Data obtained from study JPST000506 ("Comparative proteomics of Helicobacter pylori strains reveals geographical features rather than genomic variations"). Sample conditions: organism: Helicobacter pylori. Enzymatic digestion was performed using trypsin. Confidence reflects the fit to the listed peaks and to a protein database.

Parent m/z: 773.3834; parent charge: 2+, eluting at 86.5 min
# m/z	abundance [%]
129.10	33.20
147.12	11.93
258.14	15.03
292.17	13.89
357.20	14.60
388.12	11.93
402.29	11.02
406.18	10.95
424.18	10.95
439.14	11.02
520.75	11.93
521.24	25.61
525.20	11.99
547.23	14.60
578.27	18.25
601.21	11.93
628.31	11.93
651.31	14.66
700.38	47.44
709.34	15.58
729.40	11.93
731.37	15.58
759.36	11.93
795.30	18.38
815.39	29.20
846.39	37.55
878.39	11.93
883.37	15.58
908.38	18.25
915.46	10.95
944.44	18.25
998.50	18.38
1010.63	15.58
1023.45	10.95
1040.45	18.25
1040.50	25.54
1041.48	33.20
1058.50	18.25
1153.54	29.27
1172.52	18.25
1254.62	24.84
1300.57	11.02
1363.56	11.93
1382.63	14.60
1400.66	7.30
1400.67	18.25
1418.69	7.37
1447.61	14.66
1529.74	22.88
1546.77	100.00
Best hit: KYTIH[Carbamidomethyl]DENNQVK (medium, 75%)
Observed mass: 1544.752 Da
Annotation: y1-H2O (129.10), y1 (147.12), b2 (292.17), y8 2+ (520.75), b8-NH3 2+ (521.24), b9-NH3 2+ (578.27), b5 (700.38), y11 2+ (709.34), y6 (731.37), b6 (815.39), y7 (846.39), b7 (944.44), y8-NH3 (1023.45), b8-H2O (1040.50), b8-NH3 (1041.48), b8 (1058.50), b9 (1172.52), y10 (1254.62), b10 (1300.57), b11-NH3 (1382.63), y11-NH3 (1400.66)